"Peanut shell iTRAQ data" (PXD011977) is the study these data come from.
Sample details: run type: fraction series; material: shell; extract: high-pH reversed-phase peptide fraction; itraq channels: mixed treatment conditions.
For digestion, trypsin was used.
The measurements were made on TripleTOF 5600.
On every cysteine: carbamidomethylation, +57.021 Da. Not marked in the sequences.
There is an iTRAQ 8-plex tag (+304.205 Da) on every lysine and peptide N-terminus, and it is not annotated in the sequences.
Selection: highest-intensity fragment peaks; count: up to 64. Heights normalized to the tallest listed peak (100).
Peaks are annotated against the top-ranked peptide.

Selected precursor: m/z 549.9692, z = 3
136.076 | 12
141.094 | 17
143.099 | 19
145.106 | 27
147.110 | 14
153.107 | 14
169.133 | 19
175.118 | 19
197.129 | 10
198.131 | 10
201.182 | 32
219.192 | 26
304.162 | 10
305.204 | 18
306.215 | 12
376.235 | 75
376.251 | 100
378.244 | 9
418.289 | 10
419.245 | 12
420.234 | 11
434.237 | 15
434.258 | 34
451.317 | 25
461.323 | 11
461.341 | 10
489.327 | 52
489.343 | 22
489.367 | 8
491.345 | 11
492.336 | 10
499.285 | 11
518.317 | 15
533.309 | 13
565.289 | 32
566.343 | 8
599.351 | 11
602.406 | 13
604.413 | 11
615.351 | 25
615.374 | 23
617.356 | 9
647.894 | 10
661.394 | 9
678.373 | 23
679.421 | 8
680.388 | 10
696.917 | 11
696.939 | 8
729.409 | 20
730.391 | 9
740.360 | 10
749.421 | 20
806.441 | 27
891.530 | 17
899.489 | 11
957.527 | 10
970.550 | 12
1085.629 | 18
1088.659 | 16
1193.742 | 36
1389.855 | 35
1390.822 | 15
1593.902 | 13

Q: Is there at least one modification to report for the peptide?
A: No reportable modification.

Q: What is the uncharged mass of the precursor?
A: Neutral mass = 3 × (m/z − 1.00728) = 1646.886 Da.

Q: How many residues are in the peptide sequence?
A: Its length is 12 residues.

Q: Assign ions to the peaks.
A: 175.118 = y1, 419.245 = y3, 518.317 = y4, 615.374 = y5, 729.409 = y6, 899.489 = y8, 970.550 = y9, 434.258 = b1, 565.289 = b2, 678.373 = b3, 749.421 = b4, 806.441 = b5, 599.351 = y11-NH3++

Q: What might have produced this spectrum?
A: EMLAGINPVMIR
Chance of being right: 99%

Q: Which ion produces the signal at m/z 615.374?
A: m/z: 615.374 | Ion: y5 | Description: the last 5 residues (PVMIR), charge 1+

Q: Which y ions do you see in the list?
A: y1, y3, y4, y5, y6, y8 and y9.

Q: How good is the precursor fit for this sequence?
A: The m/z should be 549.9791 in theory, so the error is -18.0 ppm.

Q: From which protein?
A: Lipoxygenase (LOX7_G2, A0A0D4CI32), residues 374 to 385 (other genes whose proteins hold it: 1).